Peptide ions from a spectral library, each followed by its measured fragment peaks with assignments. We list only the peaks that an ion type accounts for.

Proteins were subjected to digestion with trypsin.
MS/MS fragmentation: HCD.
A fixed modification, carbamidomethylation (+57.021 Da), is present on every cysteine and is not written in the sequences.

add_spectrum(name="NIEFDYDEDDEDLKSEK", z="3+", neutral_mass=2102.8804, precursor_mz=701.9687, MZ=np.array([200.140, 228.135, 1078.475, 363.190, 743.321, 945.454, 1207.540, 662.299, 1322.557, 374.136, 357.178, 661.792, 491.286, 258.146, 1485.616, 963.464, 938.890, 1304.569, 848.438, 392.146, 1600.649, 394.127, 734.317, 604.372, 329.182, 800.834, 995.433, 482.234]), intensity=np.array([100, 24, 17, 17, 13, 12, 12, 11, 11, 10, 10, 9, 9, 8, 8, 8, 7, 7, 7, 6, 6, 6, 6, 5, 4, 4, 4, 4]), ann=["a2", "b2", "y9", "y3", "y12 2+", "y8-H2O", "y10", "y11 2+ 13C", "y11", "EFD-H2O internal", "b3", "y11 2+", "y4", "y2-H2O", "y12", "y8", "y15 2+", "y11-H2O", "y7", "EFD internal", "y13", "DYD internal", "y12-H2O 2+", "y5", "a3", "y13 2+", "y16 2+", "y8 2+"])
Estimated confidence: 0.99

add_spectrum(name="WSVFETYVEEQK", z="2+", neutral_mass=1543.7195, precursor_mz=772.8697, MZ=np.array([159.092, 1172.542, 256.109, 896.441, 274.120, 355.175, 533.256, 1025.486, 632.332, 1358.647, 795.393, 1271.609, 275.173, 246.125, 258.145, 277.119, 386.206, 404.216, 515.246, 247.145]), intensity=np.array([100, 49, 48, 43, 32, 30, 29, 28, 27, 26, 25, 24, 16, 15, 13, 12, 11, 9, 7, 7]), ann=["imm W", "y9", "b2-H2O", "y7", "b2", "b3-H2O", "y4", "y8", "y5", "y11", "y6", "y10", "y2", "a2", "y2-NH3", "FE internal", "y3-H2O", "y3", "y4-H2O", "VF internal"])
Estimated confidence: 0.99

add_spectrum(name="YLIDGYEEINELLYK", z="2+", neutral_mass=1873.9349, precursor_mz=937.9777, MZ=np.array([249.160, 277.155, 1485.721, 779.433, 1150.592, 1370.690, 1021.560, 1313.672, 423.262, 536.348, 310.178, 892.511]), intensity=np.array([100, 82, 38, 26, 22, 21, 18, 13, 13, 12, 12, 11]), ann=["a2", "b2", "y12", "y6", "y9", "y11", "y8", "y10", "y3", "y4", "y2", "y7"])
Estimated confidence: 0.99